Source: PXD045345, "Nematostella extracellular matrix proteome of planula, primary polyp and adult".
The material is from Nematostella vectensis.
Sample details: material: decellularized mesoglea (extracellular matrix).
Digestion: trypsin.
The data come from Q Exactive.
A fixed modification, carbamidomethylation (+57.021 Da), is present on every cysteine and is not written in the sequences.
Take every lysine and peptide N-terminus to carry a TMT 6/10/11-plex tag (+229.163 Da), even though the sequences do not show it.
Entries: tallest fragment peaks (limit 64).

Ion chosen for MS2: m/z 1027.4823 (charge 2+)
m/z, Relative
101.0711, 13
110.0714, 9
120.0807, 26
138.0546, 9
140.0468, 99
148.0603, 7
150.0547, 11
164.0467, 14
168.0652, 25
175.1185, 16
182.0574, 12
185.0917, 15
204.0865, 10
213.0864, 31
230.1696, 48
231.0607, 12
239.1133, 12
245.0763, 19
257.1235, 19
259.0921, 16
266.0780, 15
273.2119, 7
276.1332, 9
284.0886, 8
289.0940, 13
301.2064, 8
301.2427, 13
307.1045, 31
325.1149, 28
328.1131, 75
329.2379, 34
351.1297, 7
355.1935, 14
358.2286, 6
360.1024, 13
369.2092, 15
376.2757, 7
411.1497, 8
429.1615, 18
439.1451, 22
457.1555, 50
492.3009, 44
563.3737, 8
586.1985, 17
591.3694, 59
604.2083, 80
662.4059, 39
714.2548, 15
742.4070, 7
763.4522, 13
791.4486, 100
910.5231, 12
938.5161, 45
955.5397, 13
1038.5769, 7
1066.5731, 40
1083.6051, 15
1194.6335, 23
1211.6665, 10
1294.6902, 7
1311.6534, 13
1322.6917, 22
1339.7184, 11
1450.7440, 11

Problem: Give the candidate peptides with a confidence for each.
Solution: VYVAEFQQQQPDDEE, 0.99

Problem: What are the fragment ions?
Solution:
101.0711  imm(Q)
120.0807  imm(F)
148.0603  y1
185.0917  internal PD-28
213.0864  internal PD
230.1696  intact tag
231.0607  internal DD
245.0763  internal DE
257.1235  internal QQ
259.0921  y2-18
276.1332  internal FQ
301.2427  a1
328.1131  internal PDD
329.2379  b1
360.1024  internal DDE
457.1555  internal PDDE
492.3009  b2
563.3737  a3
586.1985  y5-18
591.3694  b3
604.2083  y5
662.4059  b4
714.2548  y6-18
763.4522  a5
791.4486  b5
910.5231  a6
938.5161  b6
1038.5769  a7
1066.5731  b7
1194.6335  b8
1294.6902  a9
1322.6917  b9
1450.7440  b10